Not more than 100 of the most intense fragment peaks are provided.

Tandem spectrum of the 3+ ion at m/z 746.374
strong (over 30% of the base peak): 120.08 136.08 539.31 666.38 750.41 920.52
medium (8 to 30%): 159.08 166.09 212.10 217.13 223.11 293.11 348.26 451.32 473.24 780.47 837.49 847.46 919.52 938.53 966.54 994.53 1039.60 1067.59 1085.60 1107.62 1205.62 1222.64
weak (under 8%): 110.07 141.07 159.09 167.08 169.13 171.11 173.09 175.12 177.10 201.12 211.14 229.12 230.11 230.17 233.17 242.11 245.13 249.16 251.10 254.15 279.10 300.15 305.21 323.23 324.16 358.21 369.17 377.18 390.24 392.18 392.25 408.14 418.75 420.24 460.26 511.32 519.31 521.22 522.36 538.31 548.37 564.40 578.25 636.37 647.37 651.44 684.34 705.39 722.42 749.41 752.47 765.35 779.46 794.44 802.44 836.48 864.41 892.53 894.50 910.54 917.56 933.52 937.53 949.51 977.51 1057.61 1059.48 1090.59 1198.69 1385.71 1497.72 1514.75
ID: (+304.21)-SFPNPFLDYEVAASATGF
Probability: 99%
Molecular formula: C99[13C]7H150N20[15N]2O31 | Explained intensity: 59% | Cleavages seen: 13 of 17 | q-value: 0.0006 | Order not shown by the fragments: V11-A15
Fragment assignments:
b(4): 750.41
imm(F): 120.08
b(2): 539.31
imm(Y): 136.08
b(6): 994.53
b(8): 1222.64
y(1): 166.09
b(5): 847.46
b(7): 1107.62
int. PFLD: 473.24
int. PN: 212.10
y(2): 223.11
b(8)-NH3: 1205.62
int. FP-CO: 217.13
int. YE: 293.11
a(6): 966.54
int. AS: 159.08
b(1): 392.25
a(4): 722.42
int. PFLDYE: 765.35
y(3): 324.16
int. FP: 245.13
int. DYE: 408.14
b(10)-NH3: 1497.72
b(3): 636.37
b(6)-NH3: 977.51
int. PNPFLD: 684.34
intact tag: 305.21
int. AS-H2O: 141.07
a(2): 511.32
int. DY: 279.10
int. DY-CO: 251.10
int. LD: 229.12
int. EVA: 300.15
b(10): 1514.75
int. LDY: 392.18
int. AT: 173.09
y(4)-H2O: 377.18
int. VA: 171.11
int. LD-CO: 201.12
b(9): 1385.71
int. AAS: 230.11
b(7)-NH3: 1090.59
int. LDYE: 521.22
int. PFL: 358.21

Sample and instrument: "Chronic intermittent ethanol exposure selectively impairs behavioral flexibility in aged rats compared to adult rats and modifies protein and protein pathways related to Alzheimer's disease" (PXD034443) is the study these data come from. This sample is of Rattus norvegicus origin. The sample: material: hippocampus; time: young adult (8 weeks old at start); tmt mix: ethanol gavage and water gavage rats; fraction: 7. Proteolytic enzyme: trypsin. The peptides were measured on Q Exactive HF.